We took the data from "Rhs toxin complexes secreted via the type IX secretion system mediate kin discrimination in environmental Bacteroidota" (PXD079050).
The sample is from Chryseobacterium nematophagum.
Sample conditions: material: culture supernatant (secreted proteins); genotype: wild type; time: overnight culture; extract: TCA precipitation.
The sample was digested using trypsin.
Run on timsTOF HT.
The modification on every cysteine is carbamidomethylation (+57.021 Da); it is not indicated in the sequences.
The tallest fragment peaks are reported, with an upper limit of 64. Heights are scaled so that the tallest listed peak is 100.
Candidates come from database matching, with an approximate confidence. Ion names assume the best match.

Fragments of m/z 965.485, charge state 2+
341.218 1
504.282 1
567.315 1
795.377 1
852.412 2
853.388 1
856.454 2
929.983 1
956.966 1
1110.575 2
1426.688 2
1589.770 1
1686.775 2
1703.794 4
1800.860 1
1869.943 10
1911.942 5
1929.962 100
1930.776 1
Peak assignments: y4 567.315, y10 1110.575, y13 1426.688, y14 1589.770, y14^2 795.377, y15 1703.794, y15^2 852.412, b3 341.218, b4 504.282, y15-NH3 1686.775, prec-NH3^2 956.966, prec 1929.962
Top hit: IINYSNDGTQTGVKEYK
Certainty: 90%
Modifications: none
Elemental formula: C84H132N22O30
Calculated monoisotopic mass: 1928.9480 Da
Cleavages seen: 5 of 16
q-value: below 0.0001
Organism: Chryseobacterium nematophagum
Measured neutral mass: 1928.955 Da
Residues whose order the peaks leave open: S5-D7, G8-V13, K14-K17